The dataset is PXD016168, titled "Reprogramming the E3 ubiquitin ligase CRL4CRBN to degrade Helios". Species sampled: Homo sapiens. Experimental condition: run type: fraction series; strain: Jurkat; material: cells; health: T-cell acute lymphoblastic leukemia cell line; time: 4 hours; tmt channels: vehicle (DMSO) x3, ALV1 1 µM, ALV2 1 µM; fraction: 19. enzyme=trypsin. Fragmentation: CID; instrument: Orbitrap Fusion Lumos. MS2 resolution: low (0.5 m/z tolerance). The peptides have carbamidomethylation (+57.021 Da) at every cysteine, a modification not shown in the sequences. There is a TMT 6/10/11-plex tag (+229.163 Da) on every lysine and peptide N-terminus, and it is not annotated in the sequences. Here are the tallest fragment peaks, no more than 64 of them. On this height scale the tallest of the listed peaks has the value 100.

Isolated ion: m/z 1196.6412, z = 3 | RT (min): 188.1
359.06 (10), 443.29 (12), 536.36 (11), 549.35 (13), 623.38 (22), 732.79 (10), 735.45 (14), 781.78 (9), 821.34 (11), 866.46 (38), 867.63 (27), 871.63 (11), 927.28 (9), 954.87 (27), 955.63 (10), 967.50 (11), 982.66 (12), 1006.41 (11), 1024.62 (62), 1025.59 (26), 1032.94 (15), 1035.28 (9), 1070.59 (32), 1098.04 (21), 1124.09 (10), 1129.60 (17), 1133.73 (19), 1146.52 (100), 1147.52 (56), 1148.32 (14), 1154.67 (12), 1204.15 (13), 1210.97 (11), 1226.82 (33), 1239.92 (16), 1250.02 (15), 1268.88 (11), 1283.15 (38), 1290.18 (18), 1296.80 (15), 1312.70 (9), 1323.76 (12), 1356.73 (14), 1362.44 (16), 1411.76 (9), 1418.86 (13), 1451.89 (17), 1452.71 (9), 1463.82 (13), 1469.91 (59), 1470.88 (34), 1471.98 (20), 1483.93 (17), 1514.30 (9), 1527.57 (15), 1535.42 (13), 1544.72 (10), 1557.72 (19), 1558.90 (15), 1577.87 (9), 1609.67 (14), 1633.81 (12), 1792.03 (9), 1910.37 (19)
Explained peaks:
536.36 y2
623.38 y3
866.46 y5
867.63 y5 iso1
967.50 y6
1024.62 y7
1025.59 y7 iso1
1098.04 b17(2+)
1146.52 b7
1147.52 b7 iso1
1283.15 b21(2+)
1323.76 y10
1356.73 b9
1451.89 y12
1452.71 y12 iso1
1469.91 b10
1470.88 b10 iso1
1792.03 y15
Peptide call: VEPEWYIPIIPMVLINGAEGIGTGWSCK
Match probability: 0.90
Modifications: only the fixed ones
Monoisotopic mass: 3586.8974 Da
Error: +1.2 ppm
Bond coverage: 12 of 27
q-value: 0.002
Protein: DNA topoisomerase 2-alpha (TOP2A, P11388)
Position in protein: 836-863
Organism: Homo sapiens
Measured neutral mass: 3586.902 Da
Stretches of unproven order: V1-I7, P8-I9, P11-V13, L14-N16, E19-I21, G24-W25, C27-K28